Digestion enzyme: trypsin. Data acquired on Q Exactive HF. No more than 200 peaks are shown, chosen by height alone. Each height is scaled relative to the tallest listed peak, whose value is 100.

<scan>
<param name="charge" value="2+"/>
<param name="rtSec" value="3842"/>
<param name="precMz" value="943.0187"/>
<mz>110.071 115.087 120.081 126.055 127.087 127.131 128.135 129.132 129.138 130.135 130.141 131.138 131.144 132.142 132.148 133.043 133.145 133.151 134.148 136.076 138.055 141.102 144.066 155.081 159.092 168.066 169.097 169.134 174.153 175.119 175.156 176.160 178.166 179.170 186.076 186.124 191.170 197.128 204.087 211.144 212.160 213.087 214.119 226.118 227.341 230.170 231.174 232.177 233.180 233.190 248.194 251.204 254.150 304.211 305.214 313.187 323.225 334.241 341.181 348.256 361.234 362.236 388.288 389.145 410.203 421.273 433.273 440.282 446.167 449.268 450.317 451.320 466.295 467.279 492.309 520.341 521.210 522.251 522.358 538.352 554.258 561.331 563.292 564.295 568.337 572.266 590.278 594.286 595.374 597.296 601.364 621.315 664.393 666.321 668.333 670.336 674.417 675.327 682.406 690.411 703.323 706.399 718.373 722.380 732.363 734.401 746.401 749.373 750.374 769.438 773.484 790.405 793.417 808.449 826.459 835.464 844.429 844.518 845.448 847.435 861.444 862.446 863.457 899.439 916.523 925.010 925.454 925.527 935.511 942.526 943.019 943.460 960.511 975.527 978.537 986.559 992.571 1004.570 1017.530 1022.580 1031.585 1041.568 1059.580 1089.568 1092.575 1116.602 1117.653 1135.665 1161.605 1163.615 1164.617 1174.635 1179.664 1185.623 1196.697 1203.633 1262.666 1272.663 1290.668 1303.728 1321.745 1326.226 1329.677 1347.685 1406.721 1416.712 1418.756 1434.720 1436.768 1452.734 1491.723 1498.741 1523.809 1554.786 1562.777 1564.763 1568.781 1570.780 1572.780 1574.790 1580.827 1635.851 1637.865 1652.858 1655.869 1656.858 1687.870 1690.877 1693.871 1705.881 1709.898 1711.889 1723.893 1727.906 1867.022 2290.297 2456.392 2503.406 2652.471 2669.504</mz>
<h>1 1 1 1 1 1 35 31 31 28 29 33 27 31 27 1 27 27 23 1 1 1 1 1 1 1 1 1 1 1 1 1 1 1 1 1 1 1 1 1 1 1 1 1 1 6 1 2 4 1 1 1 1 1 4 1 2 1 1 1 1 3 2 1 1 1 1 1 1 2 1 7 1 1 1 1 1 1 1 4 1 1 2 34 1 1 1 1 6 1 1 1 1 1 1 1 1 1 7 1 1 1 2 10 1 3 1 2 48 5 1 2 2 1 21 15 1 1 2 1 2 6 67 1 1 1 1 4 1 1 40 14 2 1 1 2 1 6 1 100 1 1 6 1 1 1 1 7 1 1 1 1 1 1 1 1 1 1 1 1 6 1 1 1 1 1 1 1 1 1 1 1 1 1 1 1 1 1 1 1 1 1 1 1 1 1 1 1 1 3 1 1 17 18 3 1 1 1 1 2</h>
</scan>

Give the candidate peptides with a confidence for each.
#1 (+304.21)-GSDWIPVGSSGSK(+304.21), secure

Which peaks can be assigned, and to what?
reporter ion: 127.131
reporter ion: 128.135
reporter ion: 129.132
reporter ion: 129.138
reporter ion: 130.135
reporter ion: 130.141
reporter ion: 131.138
reporter ion: 131.144
reporter ion: 132.142
reporter ion: 132.148
reporter ion: 133.145
reporter ion: 133.151
reporter ion: 134.148
immonium W: 159.092
internal PV-CO: 169.134
internal PV: 197.128
internal IP: 211.144
internal PVG: 254.150
tag ion: 305.214
a(1): 334.241
internal PVGS: 341.181
b(1): 362.236
internal SDW: 389.145
a(2): 421.273
b(2): 449.268
y(1): 451.320
y(2)-H2O: 520.341
y(2): 538.352
b(3): 564.295
y(9) 2+: 568.337
y(3): 595.374
y(4)-H2O: 664.393
y(4): 682.406
a(4): 722.380
b(4)-H2O: 732.363
b(4): 750.374
y(5): 769.438
y(6)-H2O: 808.449
y(6): 826.459
a(5): 835.464
b(5)-H2O: 845.448
b(5): 863.457
y(7): 925.527
p 2+: 943.019
b(6): 960.511
y(8)-H2O: 1004.570
y(8): 1022.580
a(7): 1031.585
b(7)-H2O: 1041.568
b(7): 1059.580
b(8): 1116.602
y(9)-H2O: 1117.653
y(9): 1135.665
b(9)-H2O: 1185.623
b(9): 1203.633
a(10): 1262.666
b(10)-H2O: 1272.663
b(10): 1290.668
y(10)-H2O: 1303.728
y(10): 1321.745
b(11)-H2O: 1329.677
b(11): 1347.685
a(12): 1406.721
b(12)-H2O: 1416.712
y(11)-H2O: 1418.756
b(12): 1434.720
y(11): 1436.768
y(12): 1523.809

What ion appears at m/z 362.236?
Assignment for m/z 362.236: b(1), i.e. the first residue (G), charge 1+.

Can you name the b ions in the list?
b1, b2, b3, b4, b5, b6, b7, b8, b9, b10, b11 and b12.

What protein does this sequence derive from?
Neurochondrin (Ncdn, O35095), residues 293 to 305.

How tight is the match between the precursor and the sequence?
m/z (calc) = 943.0192; error = -0.5 ppm.